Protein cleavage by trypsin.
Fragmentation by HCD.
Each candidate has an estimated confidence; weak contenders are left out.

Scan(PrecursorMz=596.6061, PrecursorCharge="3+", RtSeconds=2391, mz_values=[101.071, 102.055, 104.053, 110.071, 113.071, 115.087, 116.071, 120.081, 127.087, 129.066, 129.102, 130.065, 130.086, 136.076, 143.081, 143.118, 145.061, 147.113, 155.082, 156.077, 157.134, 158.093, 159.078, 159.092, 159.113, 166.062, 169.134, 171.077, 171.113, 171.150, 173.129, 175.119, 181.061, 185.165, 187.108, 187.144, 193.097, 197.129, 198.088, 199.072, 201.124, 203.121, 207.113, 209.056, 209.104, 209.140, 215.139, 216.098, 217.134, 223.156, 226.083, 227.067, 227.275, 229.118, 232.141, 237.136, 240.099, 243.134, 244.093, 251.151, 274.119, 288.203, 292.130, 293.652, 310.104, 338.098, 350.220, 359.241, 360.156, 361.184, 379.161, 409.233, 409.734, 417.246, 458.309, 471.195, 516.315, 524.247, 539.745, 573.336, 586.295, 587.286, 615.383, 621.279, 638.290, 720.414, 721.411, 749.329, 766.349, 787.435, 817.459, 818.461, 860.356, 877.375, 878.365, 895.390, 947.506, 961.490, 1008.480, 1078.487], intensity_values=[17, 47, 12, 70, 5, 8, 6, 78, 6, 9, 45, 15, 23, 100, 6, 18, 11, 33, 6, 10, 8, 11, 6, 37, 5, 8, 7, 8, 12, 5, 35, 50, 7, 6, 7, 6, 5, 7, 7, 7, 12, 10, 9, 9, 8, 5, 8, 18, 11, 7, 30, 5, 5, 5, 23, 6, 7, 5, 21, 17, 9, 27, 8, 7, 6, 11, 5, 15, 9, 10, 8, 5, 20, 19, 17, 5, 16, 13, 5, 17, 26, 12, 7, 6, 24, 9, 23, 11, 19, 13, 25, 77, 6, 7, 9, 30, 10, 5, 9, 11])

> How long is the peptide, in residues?
Peptide length = 15 residues.

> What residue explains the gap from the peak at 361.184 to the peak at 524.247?
The observed gap, 163.063, agrees with the residue mass of tyrosine (Y), 163.063.

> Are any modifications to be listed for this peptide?
None.

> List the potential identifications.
{"SGAYQSWIEQNYEGR": 0.99}

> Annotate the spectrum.
- y1, 175.119
- y2, 232.141
- y3, 361.184
- y4, 524.247
- y5, 638.290
- y6, 766.349
- y7, 895.390
- y8, 1008.480
- b2, 145.061
- b3, 216.098
- b4, 379.161
- y1-NH3, 158.093
- y6-NH3, 749.329
- y7-H2O, 877.375
- y7-NH3, 878.365
- b3-H2O, 198.088
- internal GAY, 292.130
- Q immonium, 101.071
- E immonium, 102.055
- Y immonium, 136.076
- W immonium, 159.092
Probable second peptide in the scan: ENEPFDVALR, charge 2, m/z 595.30; its peaks: b2 244.093, y2 288.203, y3 359.241, y4 458.309, y5 573.336, y7 817.459